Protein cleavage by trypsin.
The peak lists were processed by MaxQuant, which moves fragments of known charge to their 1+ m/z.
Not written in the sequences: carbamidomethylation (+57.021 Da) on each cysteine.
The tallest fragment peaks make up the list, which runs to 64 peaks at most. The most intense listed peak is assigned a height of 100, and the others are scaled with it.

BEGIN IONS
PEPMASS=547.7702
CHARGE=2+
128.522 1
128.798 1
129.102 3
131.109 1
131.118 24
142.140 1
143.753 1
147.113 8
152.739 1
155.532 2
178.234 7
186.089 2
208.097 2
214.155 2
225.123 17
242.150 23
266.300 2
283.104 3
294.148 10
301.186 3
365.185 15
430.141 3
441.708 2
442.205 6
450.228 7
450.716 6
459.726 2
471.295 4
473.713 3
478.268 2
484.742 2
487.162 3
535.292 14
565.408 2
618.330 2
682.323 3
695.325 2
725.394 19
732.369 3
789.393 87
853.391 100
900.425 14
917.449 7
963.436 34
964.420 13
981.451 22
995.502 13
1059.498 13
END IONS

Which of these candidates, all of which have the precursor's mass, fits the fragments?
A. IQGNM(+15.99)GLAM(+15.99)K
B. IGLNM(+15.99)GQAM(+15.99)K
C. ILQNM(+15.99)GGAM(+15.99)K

The answer is A, IQGNM(+15.99)GLAM(+15.99)K.

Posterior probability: 0.99
Fragment matches: 129.102 [y1-H2O], 147.113 [y1], 186.089 [int(QG)], 214.155 [a2], 225.123 [b2-NH3], 242.150 [b2], 294.148 [y2], 301.186 [y3-CH4SO], 365.185 [y3], 471.295 [y5-CH4SO], 478.268 [y4], 535.292 [y5], 618.330 [y6-CH4SO], 682.323 [y6], 732.369 [y7-CH4SO], 789.393 [y8-CH4SO], 853.391 [y8], 917.449 [y9-CH4SO], 964.420 [y9-NH3], 981.451 [y9]